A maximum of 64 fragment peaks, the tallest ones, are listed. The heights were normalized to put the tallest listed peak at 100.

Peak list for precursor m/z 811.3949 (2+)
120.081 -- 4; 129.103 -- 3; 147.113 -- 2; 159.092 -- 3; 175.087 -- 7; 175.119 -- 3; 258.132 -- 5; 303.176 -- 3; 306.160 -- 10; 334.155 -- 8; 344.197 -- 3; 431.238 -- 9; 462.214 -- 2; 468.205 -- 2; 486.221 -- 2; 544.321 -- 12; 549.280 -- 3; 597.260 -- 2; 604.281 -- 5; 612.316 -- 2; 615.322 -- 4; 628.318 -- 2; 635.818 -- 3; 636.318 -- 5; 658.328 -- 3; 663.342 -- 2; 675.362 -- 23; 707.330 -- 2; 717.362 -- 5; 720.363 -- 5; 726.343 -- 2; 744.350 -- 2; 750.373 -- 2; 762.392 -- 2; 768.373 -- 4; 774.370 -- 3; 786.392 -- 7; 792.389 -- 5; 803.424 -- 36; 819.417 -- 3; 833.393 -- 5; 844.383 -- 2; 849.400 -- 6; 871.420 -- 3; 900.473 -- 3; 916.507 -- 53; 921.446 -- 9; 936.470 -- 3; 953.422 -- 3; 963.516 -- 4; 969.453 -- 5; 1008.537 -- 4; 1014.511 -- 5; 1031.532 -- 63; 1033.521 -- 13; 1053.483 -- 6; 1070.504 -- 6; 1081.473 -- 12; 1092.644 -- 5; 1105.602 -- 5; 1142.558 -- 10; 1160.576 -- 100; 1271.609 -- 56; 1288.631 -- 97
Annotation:
175.119: y1 +R
303.176: y2 +Q
431.238: y3 +Q
544.321: y4 +L
675.362: y5 +M
803.424: y6 +Q
916.507: y7 +L
1031.532: y8 +D
1160.576: y9 +E
1288.631: y10 +Q
334.155: b2 +FW
462.214: b3 +Q
786.392: y6-NH3
1014.511: y8-NH3
1142.558: y9-H2O
1271.609: y10-NH3
635.818: y10-H2O(2+)
306.160: a2
486.221: internal QEDL
120.081: Imm-F
159.092: Imm-W
636.318: y10-H2O(2+) iso1
Ranked matches:
* FWQEDLQMLQQR (confidence 0.99)
Elemental formula: C72H108N20O21S
Mass error: +2.1 ppm
Cleavages seen: 10 of 11
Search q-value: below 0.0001
Protein: NPL4 family protein (BN1205_018790, B9PI69)
Organism: Toxoplasma gondii
Observed mass: 1620.775 Da
Order not shown by the fragments: F1-W2

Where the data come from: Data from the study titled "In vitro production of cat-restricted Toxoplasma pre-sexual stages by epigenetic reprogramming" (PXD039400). The study covers Homo sapiens and Toxoplasma gondii RH. Enzymatic digestion was performed using trypsin. The experiment used Q Exactive HF as its mass spectrometer.